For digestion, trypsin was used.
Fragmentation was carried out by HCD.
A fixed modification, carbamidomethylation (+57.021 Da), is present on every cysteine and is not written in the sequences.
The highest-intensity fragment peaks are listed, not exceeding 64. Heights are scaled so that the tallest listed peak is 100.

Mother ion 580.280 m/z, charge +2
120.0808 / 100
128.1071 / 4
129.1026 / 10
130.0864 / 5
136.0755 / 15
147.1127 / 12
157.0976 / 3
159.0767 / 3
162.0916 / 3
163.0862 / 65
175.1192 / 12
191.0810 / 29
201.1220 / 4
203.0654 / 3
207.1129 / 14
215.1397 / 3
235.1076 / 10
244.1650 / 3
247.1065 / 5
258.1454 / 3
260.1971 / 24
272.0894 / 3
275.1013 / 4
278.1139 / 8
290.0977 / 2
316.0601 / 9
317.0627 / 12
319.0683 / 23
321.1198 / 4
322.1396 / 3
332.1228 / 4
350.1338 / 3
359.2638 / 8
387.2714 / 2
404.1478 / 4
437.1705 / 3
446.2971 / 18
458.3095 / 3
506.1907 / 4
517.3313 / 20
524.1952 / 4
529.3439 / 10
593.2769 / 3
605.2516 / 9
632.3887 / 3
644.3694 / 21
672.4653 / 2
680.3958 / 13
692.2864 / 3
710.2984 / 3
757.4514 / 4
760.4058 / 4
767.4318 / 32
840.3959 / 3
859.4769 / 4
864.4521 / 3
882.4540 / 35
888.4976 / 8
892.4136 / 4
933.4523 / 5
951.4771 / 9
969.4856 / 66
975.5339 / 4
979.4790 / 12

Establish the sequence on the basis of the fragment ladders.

Charge 2+ and m/z 580.280 put the neutral mass of the precursor at 1158.545 Da.

y ladder as read from the C-terminus, with water plus a proton (19.018) as the base:
y1 147.1127: +128.0949 = K
y2 260.1971: +113.0844 = L/I
y3 359.2638: +99.0667 = V
y4 446.2971: +87.0333 = S
y5 517.3313: +71.0342 = A
y6 680.3958: +163.0645 = Y
y7 767.4318: +87.0360 = S
y8 882.4540: +115.0222 = D
y9 969.4856: +87.0316 = S
Last y ion to whole peptide (MH+): 190.07 = F with the terminal +43.01

Start at 1.007 (a proton) and follow the b series from the N-terminus:
b1 191.0810: +190.0737 = F with the terminal +43.01
b2 278.1139: +87.0329 = S

Answer: the peptide is [Carbamyl]-FSDSYASVIK, with calculated mass 1158.556 Da. The mass differences alone cannot distinguish L from I.

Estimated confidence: good
Annotated peaks: Imm-F = 120.0808 | y1-H2O = 129.1026 | y1-NH3 = 130.0864 | Imm-Y = 136.0755 | y1 = 147.1127 | int AS = 159.0767 | a1 = 163.0862 | b1 = 191.0810 | int SD = 203.0654 | int YA-CO = 207.1129 | int YA = 235.1076 | int ASV = 258.1454 | y2 = 260.1971 | int SDS-H2O = 272.0894 | b2 = 278.1139 | int SDS = 290.0977 | int SYA = 322.1396 | y3 = 359.2638 | y4 = 446.2971 | y5 = 517.3313 | y6 = 680.3958 | y7 = 767.4318 | y8-H2O = 864.4521 | y8 = 882.4540 | y9-H2O = 951.4771 | y9 = 969.4856